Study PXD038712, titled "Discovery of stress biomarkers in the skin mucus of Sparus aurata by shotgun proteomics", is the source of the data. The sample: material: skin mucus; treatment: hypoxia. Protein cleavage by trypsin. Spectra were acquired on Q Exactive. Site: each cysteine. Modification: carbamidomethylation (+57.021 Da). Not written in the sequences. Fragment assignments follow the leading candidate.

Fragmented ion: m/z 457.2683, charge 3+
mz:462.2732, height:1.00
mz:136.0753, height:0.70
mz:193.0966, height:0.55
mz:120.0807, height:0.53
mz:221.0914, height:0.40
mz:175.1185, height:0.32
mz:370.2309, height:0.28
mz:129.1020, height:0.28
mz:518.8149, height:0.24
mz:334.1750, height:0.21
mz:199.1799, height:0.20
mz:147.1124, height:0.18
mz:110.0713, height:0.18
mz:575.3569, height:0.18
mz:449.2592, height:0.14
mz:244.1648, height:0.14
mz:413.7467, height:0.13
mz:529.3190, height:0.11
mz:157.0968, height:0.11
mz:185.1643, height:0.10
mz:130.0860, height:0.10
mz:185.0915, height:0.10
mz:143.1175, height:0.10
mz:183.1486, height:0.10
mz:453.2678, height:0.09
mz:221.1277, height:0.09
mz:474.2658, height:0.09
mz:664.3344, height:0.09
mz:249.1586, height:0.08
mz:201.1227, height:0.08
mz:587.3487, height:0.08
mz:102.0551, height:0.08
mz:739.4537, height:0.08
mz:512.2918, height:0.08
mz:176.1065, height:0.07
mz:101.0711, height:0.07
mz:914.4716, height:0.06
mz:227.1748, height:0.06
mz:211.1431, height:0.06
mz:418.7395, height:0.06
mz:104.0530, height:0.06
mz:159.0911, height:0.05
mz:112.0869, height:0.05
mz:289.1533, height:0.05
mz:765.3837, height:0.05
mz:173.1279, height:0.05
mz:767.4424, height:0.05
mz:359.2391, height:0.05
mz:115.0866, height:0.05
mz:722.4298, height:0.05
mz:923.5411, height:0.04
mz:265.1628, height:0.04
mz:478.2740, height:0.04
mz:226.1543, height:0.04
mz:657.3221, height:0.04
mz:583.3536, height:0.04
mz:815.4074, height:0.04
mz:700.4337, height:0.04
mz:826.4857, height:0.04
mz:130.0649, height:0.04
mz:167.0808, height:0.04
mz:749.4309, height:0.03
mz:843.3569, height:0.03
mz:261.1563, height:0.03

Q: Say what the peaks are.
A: {"175.1185": "y1+", "529.3190": "y4+", "265.1628": "y4++", "739.4537": "y6+", "370.2309": "y6++", "826.4857": "y7+", "413.7467": "y7++", "923.5411": "y8+", "462.2732": "y8++", "518.8149": "y9++", "575.3569": "y10++", "221.0914": "b2+", "334.1750": "b3+", "512.2918": "y4-NH3+", "722.4298": "y6-NH3+", "453.2678": "y8-H2O++", "193.0966": "a2+", "157.0968": "int PS-CO", "167.0808": "int PS-H2O", "183.1486": "int IP-CO", "185.0915": "int PS", "199.1799": "int LI-CO", "211.1431": "int IP", "227.1748": "int LI", "112.0869": "immonium R-NH3", "136.0753": "immonium Y"}

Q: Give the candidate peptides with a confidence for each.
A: GYLIPSPLPTRR
Probability correct: 0.99
Likely co-fragmented peptide: QSLLDLAR (2+), giving y3+ 359.2391, y4+ 474.2658, y5+ 587.3487, y6+ 700.4337